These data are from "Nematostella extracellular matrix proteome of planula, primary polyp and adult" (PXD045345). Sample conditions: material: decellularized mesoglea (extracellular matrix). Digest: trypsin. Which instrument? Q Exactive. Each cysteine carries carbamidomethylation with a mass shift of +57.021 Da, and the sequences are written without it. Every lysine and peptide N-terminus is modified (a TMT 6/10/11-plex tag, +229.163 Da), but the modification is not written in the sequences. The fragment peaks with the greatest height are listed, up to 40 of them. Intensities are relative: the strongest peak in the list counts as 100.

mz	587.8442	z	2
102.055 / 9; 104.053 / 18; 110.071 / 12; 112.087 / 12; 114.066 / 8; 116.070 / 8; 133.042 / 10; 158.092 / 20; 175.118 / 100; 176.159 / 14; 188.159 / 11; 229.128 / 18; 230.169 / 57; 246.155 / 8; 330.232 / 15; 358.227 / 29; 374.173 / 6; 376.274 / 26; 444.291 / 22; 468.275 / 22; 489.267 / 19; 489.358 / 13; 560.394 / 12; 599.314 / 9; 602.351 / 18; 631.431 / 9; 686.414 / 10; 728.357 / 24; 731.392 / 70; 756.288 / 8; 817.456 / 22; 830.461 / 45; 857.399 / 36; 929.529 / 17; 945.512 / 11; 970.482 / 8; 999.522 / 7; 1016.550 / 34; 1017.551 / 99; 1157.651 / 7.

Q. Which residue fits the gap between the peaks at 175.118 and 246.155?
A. Peak-to-peak difference 71.037; matches alanine (A), residue mass 71.037.

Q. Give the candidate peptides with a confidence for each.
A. QMLEVVAR (prob. 99%)

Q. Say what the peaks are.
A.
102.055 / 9 E immonium; 104.053 / 18 M immonium; 110.071 / 12 ?; 112.087 / 12 R-NH3 immonium; 114.066 / 8 ?; 116.070 / 8 ?; 133.042 / 10 ?; 158.092 / 20 y1-NH3; 175.118 / 100 y1; 176.159 / 14 ?; 188.159 / 11 ?; 229.128 / 18 y2-NH3; 230.169 / 57 tag ion; 246.155 / 8 y2; 330.232 / 15 a1; 358.227 / 29 b1; 374.173 / 6 internal MLE; 376.274 / 26 ?; 444.291 / 22 y4; 468.275 / 22 ?; 489.267 / 19 b2; 489.358 / 13 ?; 560.394 / 12 ?; 599.314 / 9 ?; 602.351 / 18 b3; 631.431 / 9 ?; 686.414 / 10 y6; 728.357 / 24 ?; 731.392 / 70 b4; 756.288 / 8 ?; 817.456 / 22 y7; 830.461 / 45 b5; 857.399 / 36 ?; 929.529 / 17 b6; 945.512 / 11 ?; 970.482 / 8 ?; 999.522 / 7 ?; 1016.550 / 34 ?; 1017.551 / 99 ?; 1157.651 / 7 ?.

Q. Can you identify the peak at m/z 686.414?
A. m/z 686.414 corresponds to y6, i.e. the last 6 residues (LEVVAR), charge 1+.

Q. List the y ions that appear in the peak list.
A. y1, y2, y4, y6 and y7.

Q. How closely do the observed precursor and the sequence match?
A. m/z (calc) = 587.8444; error = -0.4 ppm.

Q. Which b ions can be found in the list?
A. b1, b2, b3, b4, b5 and b6.